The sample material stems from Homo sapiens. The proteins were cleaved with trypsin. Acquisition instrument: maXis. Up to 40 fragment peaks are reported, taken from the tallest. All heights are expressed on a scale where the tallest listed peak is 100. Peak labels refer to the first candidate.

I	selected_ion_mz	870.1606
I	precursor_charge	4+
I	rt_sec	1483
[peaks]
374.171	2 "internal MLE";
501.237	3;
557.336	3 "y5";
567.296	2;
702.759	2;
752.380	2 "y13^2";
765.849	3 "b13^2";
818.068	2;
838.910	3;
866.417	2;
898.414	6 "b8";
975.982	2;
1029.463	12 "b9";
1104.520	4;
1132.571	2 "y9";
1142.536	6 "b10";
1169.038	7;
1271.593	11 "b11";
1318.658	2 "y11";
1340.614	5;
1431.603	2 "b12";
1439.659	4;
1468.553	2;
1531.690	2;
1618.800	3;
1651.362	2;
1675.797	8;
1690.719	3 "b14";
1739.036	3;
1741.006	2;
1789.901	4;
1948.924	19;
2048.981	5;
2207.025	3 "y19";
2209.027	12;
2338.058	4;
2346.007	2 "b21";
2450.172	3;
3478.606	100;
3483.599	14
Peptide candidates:
1. RPHETGGYMLEC(cam)VC(cam)LGNGKGEWTC(cam)KPIAEK (probable)
Modifications: carbamidomethylation on C12, carbamidomethylation on C14 and carbamidomethylation on C24
Calculated monoisotopic mass: 3476.6098 Da
Measured neutral mass: 3476.613 Da
Residues whose order the peaks leave open: R1-Y8, L15-N17, G18-K19, G20-E21, W22-K25, P26-K30